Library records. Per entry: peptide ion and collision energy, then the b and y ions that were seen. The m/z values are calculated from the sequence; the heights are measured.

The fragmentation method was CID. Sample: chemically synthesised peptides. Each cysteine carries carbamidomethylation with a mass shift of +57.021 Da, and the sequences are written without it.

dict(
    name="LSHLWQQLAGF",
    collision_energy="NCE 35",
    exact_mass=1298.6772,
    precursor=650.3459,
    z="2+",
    ms2=[
    (539.30,999,"b9++"),
    (567.81,699,"b10++"),
    (1006.55,480,"b8"),
    (1077.58,450,"b9"),
    (503.78,220,"b8++"),
    (765.40,220,"b6"),
    (893.46,210,"b7"),
    (637.35,180,"b5"),
    (535.29,160,"y5"),
    (223.11,140,"y2"),
    (294.14,120,"y3"),
    (550.29,120,"y9++"),
    (407.23,100,"y4"),
    (849.43,100,"y7"),
    (663.35,90,"y6"),
    (1134.61,80,"b10"),
    (451.27,70,"b4"),
    (593.80,50,"y10++"),
    (338.18,40,"b3"),
    (447.24,40,"b7++"),
    (383.21,30,"b6++"),
    (962.51,20,"y8")
]
)

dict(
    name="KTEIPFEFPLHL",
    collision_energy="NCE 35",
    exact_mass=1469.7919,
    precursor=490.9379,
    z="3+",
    ms2=[
    (479.30,999,"y4"),
    (626.37,979,"y5"),
    (423.22,839,"b7++"),
    (472.28,709,"b4"),
    (313.69,579,"y5++"),
    (845.44,460,"b7"),
    (755.41,330,"y6"),
    (569.33,310,"b5"),
    (716.40,290,"b6"),
    (240.15,260,"y4++"),
    (359.19,210,"b3"),
    (378.21,140,"y6++"),
    (285.17,130,"b5++"),
    (500.27,120,"y8++"),
    (670.36,100,"b11++"),
    (269.16,70,"y2"),
    (496.76,70,"b8++"),
    (556.81,70,"y9++"),
    (992.51,60,"b8"),
    (382.24,50,"y3"),
    (451.74,30,"y7++"),
    (545.28,30,"b9++"),
    (671.86,30,"y11++"),
    (902.48,30,"y7"),
    (601.83,20,"b10++")
]
)

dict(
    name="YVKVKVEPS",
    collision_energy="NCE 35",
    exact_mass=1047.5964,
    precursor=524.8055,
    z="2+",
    ms2=[
    (786.47,999,"y7"),
    (393.74,789,"y7++"),
    (846.51,589,"b7"),
    (203.10,509,"y2"),
    (658.38,509,"y6"),
    (559.31,230,"y5"),
    (263.14,190,"b2"),
    (443.27,180,"y8++"),
    (472.28,180,"b8++"),
    (490.30,180,"b4"),
    (717.47,90,"b6"),
    (391.23,70,"b3"),
    (332.15,40,"y3"),
    (618.40,40,"b5"),
    (885.54,30,"y8"),
    (431.21,20,"y4"),
    (359.24,10,"b6++"),
    (423.76,10,"b7++")
]
)

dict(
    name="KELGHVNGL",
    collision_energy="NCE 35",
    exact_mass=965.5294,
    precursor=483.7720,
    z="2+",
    ms2=[
    (389.71,999,"b7++"),
    (418.22,859,"b8++"),
    (664.38,849,"b6"),
    (565.31,559,"b5"),
    (838.44,480,"y8"),
    (709.40,440,"y7"),
    (596.32,340,"y6"),
    (303.17,260,"y3"),
    (371.23,210,"b3"),
    (539.29,140,"y5"),
    (402.23,110,"y4"),
    (428.25,110,"b4"),
    (332.69,100,"b6++"),
    (778.42,100,"b7"),
    (189.12,90,"y2"),
    (258.14,90,"b2"),
    (214.63,40,"b4++"),
    (835.44,40,"b8"),
    (283.16,30,"b5++")
]
)

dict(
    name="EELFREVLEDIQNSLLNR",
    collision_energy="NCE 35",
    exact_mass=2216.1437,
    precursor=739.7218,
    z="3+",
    ms2=[
    (630.81,999,"b10++"),
    (716.40,605,"y6"),
    (844.46,565,"y7"),
    (687.35,500,"b11++"),
    (402.25,329,"y3"),
    (452.23,329,"b7++"),
    (808.40,329,"b13++"),
    (965.00,329,"b16++"),
    (908.46,315,"b15++"),
    (602.36,289,"y5"),
    (1022.02,250,"b17++"),
    (675.35,223,"b5"),
    (515.33,210,"y4"),
    (707.39,210,"y12++"),
    (1016.54,184,"b8"),
    (573.30,158,"b9++"),
    (851.92,158,"b14++"),
    (1373.69,158,"b11"),
    (751.38,131,"b12++"),
    (980.04,131,"y16++"),
    (479.28,118,"y8++"),
    (601.31,118,"y10++"),
    (903.46,118,"b7"),
    (1145.58,118,"b9"),
    (422.74,105,"y7++"),
    (957.55,105,"y8"),
    (289.16,92,"y2"),
    (923.49,92,"y15++"),
    (358.71,79,"y6++"),
    (1072.57,66,"y9"),
    (1260.61,66,"b10"),
    (536.79,53,"y9++"),
    (657.85,53,"y11++"),
    (849.96,39,"y14++"),
    (1201.62,39,"y10"),
    (259.09,26,"b2"),
    (372.18,26,"b3"),
    (508.77,26,"b8++"),
    (804.39,26,"b6"),
    (1044.56,26,"y17++")
]
)

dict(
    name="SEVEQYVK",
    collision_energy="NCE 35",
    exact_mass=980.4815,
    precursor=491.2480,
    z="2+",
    ms2=[
    (765.41,999,"y6"),
    (217.08,500,"b2"),
    (666.35,400,"y5"),
    (316.15,130,"b3"),
    (835.38,130,"b7"),
    (537.30,100,"y4"),
    (383.21,90,"y6++"),
    (409.24,70,"y3"),
    (445.19,50,"b4"),
    (147.11,40,"y1"),
    (246.18,40,"y2"),
    (573.25,30,"b5"),
    (736.31,30,"b6"),
    (447.73,20,"y7++")
]
)

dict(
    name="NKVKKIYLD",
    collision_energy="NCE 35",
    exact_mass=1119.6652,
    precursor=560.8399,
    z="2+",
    ms2=[
    (494.32,999,"b8++"),
    (878.53,582,"y7"),
    (779.47,506,"y6"),
    (503.82,367,"y8++"),
    (711.49,367,"b6"),
    (342.21,253,"b3"),
    (243.15,164,"b2"),
    (651.37,164,"y5"),
    (874.55,164,"b7"),
    (437.78,152,"b7++"),
    (247.13,89,"y2"),
    (390.24,76,"y6++"),
    (470.31,76,"b4"),
    (523.28,63,"y4"),
    (598.40,63,"b5"),
    (410.19,51,"y3"),
    (356.25,25,"b6++"),
    (439.77,25,"y7++"),
    (235.66,13,"b4++")
]
)

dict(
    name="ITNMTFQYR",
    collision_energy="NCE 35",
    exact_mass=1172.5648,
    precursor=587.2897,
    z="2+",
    ms2=[
    (714.36,999,"y5"),
    (959.44,879,"y7"),
    (613.31,679,"y4"),
    (466.24,539,"y3"),
    (338.18,360,"y2"),
    (845.40,300,"y6"),
    (480.22,290,"y7++"),
    (460.22,220,"b4"),
    (530.75,210,"y8++"),
    (561.27,210,"b5"),
    (329.18,190,"b3"),
    (836.40,160,"b7"),
    (215.14,150,"b2"),
    (708.34,150,"b6"),
    (1060.49,130,"y8"),
    (423.20,70,"y6++"),
    (999.46,70,"b8"),
    (175.12,30,"y1"),
    (357.68,10,"y5++")
]
)